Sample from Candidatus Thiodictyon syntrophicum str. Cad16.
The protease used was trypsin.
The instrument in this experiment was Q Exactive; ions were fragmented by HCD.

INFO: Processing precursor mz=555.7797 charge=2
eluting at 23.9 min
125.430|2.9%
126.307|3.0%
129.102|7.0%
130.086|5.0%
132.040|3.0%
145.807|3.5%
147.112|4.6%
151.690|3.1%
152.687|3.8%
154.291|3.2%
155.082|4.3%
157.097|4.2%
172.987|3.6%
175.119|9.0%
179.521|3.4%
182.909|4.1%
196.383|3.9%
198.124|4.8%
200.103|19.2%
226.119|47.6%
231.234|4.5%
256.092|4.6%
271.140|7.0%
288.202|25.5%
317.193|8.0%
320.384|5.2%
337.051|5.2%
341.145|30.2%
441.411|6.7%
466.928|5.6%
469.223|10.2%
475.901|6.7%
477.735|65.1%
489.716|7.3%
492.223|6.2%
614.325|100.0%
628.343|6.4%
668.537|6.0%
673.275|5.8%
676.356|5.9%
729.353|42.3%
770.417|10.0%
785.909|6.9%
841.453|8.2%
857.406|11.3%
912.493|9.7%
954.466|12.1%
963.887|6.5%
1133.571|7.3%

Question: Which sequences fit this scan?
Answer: GVPQDPAEAAR, near certain, 99%

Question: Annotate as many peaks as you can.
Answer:
a2 129.102
b2 157.097
y1 175.119
int(PQ-CO) 198.124
int(PQ) 226.119
y3 317.193
int(PQD) 341.145
y9-NH3++ 469.223
y9++ 477.735
y6 614.325
y7 729.353
y8 857.406
y9 954.466

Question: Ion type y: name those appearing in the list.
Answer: y1, y3, y6, y7, y8 and y9.